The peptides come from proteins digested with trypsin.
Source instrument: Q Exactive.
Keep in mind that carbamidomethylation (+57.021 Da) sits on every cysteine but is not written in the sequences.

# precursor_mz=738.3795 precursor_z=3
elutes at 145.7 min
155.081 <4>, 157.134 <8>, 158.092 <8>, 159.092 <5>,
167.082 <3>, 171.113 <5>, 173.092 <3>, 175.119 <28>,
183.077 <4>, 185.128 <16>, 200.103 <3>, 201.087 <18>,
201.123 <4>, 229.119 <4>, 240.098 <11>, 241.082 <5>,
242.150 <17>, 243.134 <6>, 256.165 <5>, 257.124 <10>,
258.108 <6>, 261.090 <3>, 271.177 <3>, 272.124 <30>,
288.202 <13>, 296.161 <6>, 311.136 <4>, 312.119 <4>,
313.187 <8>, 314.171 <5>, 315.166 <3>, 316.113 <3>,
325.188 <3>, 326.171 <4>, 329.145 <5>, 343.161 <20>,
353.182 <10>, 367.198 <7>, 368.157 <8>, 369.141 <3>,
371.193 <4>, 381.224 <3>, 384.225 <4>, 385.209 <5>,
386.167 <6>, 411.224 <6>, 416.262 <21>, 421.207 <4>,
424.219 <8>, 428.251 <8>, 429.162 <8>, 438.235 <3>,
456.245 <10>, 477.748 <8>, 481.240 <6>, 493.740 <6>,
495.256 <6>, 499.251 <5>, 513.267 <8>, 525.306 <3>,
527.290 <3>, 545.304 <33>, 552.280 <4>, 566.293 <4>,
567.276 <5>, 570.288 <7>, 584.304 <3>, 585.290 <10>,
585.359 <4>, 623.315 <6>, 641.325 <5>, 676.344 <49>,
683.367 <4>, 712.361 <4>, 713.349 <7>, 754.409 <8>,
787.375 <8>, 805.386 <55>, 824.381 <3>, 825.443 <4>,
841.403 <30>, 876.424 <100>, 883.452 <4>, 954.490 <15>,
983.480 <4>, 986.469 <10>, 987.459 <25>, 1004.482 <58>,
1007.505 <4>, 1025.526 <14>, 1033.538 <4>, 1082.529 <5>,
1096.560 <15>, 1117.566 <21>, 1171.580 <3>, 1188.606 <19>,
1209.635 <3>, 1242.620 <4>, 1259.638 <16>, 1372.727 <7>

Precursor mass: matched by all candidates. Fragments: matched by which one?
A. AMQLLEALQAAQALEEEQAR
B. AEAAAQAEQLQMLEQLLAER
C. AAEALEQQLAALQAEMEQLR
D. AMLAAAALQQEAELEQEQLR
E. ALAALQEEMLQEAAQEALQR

Candidate C.

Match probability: 98%
Peaks accounted for:
| m/z | ion |
|---|---|
| 175.119 | y(1) |
| 288.202 | y(2) |
| 416.262 | y(3) |
| 545.304 | y(4) |
| 676.344 | y(5) |
| 805.386 | y(6) |
| 876.424 | y(7) |
| 1004.482 | y(8) |
| 1117.566 | y(9) |
| 1188.606 | y(10) |
| 1259.638 | y(11) |
| 1372.727 | y(12) |
| 272.124 | b(3) |
| 343.161 | b(4) |
| 456.245 | b(5) |
| 585.290 | b(6) |
| 713.349 | b(7) |
| 841.403 | b(8) |
| 954.490 | b(9) |
| 1025.526 | b(10) |
| 1096.560 | b(11) |
| 158.092 | y(1)-NH3 |
| 271.177 | y(2)-NH3 |
| 527.290 | y(4)-H2O |
| 787.375 | y(6)-H2O |
| 986.469 | y(8)-H2O |
| 987.459 | y(8)-NH3 |
| 493.740 | y(8)-H2O++ |
| 1171.580 | y(10)-NH3 |
| 1242.620 | y(11)-NH3 |
| 438.235 | b(5)-H2O |
| 567.276 | b(6)-H2O |
| 824.381 | b(8)-NH3 |
| 315.166 | a(4) |
| 428.251 | a(5) |
| 157.134 | internal AL-CO |
| 173.092 | internal AE-CO |
| 183.077 | internal AE-H2O |
| 185.128 | internal AL |
| 200.103 | internal QA |
| 201.087 | internal AE |
| 240.098 | internal EQ-H2O |
| 242.150 | internal QL |
| 243.134 | internal LE |
| 256.165 | internal LAA |
| 257.124 | internal QQ |
| 258.108 | internal EQ |
| 261.090 | internal EM |
| 296.161 | internal EAL-H2O |
| 311.136 | internal QAE-H2O |
| 313.187 | internal QLA |
| 314.171 | internal EAL |
| 329.145 | internal QAE |
| 353.182 | internal LEQ-H2O |
| 368.157 | internal EQQ-H2O |
| 371.193 | internal LEQ |
| 384.225 | internal QLAA |
| 385.209 | internal AEAL |
| 386.167 | internal EQQ |
| 499.251 | internal LEQQ |